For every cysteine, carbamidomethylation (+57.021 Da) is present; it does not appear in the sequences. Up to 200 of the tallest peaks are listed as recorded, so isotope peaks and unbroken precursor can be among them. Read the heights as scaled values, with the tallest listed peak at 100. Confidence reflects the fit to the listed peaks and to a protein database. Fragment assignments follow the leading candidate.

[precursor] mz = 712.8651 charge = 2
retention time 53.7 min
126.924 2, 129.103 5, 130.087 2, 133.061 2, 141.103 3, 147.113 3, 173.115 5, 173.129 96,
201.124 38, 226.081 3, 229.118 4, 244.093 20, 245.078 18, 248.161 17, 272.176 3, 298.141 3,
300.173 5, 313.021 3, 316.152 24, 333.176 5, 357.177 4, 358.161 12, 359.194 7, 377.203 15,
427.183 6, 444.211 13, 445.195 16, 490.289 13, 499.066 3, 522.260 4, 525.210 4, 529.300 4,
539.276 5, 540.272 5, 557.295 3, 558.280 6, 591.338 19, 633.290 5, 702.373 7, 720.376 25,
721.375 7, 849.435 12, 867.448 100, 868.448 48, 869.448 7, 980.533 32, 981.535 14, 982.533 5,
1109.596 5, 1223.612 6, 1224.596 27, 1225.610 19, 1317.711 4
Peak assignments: 867.448 -> y7; 173.129 -> a2; 868.448 -> y7 M+1; 201.124 -> b2; 980.533 -> y8; 1224.596 -> y10; 720.376 -> y6; 316.152 -> b3; 591.338 -> y5; 245.078 -> internal DQ[Deamidated]; 248.161 -> y2; 445.195 -> b4; 377.203 -> y3; 981.535 -> y8 M+1; 490.289 -> y4; 849.435 -> y7-H2O; 358.161 -> internal LDQ[Deamidated]; 869.448 -> y7 M+2; 359.194 -> y3-H2O; 721.375 -> y6 M+1; 702.373 -> y6-H2O; 558.280 -> b5; 427.183 -> b4-H2O; 129.103 -> y1-H2O; 982.533 -> y8 M+2; 540.272 -> b5-H2O; 229.118 -> internal LD; 298.141 -> b3-H2O; 147.113 -> y1; 130.087 -> y1-NH3
Rank 1: SLDQ[Deamidated]IFETLETK
ID confidence: 95%
Also possible: SLDQIFETLETK with an M+1 precursor, 5%
Formula: C63H101N13O24; Calculated monoisotopic mass: 1423.7082 Da; Error: +5.2 ppm; Intensity explained: 82%; Bonds covered: 10 of 11; Source protein: Cell division cycle-associated protein 4 (CDCA4, Q9BXL8); Residues: 161-172; Protein's organism: Homo sapiens; Observed mass: 1423.716 Da

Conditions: Organism: Homo sapiens. The protease used was trypsin. Spectra were acquired by HCD fragmentation.